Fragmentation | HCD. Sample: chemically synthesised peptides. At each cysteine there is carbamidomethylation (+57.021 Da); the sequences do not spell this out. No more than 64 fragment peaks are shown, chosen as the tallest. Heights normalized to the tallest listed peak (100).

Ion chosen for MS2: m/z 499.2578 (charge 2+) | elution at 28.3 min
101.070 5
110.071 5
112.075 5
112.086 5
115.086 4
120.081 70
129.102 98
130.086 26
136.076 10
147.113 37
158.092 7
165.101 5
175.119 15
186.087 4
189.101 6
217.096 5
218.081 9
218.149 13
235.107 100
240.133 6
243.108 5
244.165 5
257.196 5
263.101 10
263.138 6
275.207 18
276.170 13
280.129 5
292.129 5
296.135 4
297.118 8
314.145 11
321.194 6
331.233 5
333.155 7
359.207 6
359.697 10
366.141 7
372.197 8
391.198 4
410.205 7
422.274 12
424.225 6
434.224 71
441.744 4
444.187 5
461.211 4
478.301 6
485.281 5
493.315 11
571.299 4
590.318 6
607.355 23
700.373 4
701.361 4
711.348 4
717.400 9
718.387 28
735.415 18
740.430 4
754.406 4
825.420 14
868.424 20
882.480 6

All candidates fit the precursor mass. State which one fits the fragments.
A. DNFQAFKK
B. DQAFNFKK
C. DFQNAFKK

C

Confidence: very high
Annotated peaks:
101.070 immonium Q
120.081 immonium F
129.102 y1-18
130.086 y1-17
147.113 y1
158.092 int. NA-28
186.087 int. NA
235.107 a2
243.108 int. QN
257.196 y2-18
263.101 b2
275.207 y2
276.170 int. FK
314.145 int. QNA
333.155 int. NAF
359.697 y6-17^2+
422.274 y3
441.744 y7^2+
461.211 int. FQNA
493.315 y4
607.355 y5
718.387 y6-17
735.415 y6
882.480 y7